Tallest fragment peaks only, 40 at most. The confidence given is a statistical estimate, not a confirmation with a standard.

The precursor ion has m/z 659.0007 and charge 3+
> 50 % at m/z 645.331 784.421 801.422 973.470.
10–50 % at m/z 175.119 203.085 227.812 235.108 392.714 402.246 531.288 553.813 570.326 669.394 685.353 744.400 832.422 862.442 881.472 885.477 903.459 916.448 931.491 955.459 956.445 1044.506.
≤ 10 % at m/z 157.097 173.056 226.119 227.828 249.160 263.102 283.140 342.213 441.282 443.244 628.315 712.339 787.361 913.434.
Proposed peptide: VGGKVEVDFAGN[Deamidated]GVNENLR
Estimated confidence: 0.99
Elemental formula: C84H135N25O30
Error: -0.2 ppm
Share of listed intensity explained: 75%
Backbone bonds with an ion: 15 of 18
Observed mass: 1973.980 Da
Peak annotations: {"b_2": 157.097, "internal-GN[Deamidated]": 173.056, "y_1": 175.119, "internal-DF-CO": 235.108, "internal-DF": 263.102, "b_4": 342.213, "b_8(2+)": 392.714, "y_3": 402.246, "b_5": 441.282, "y_4": 531.288, "b_6": 570.326, "y_5": 645.331, "b_7": 669.394, "y_6": 744.400, "b_8": 784.421, "y_7": 801.422, "y_8": 916.448, "b_9": 931.491, "y_9-H2O": 955.459, "y_9-NH3": 956.445, "y_9": 973.470, "y_10": 1044.506}

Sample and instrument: Protein digestion was performed with trypsin. The measurements were made on Orbitrap Exploris 240.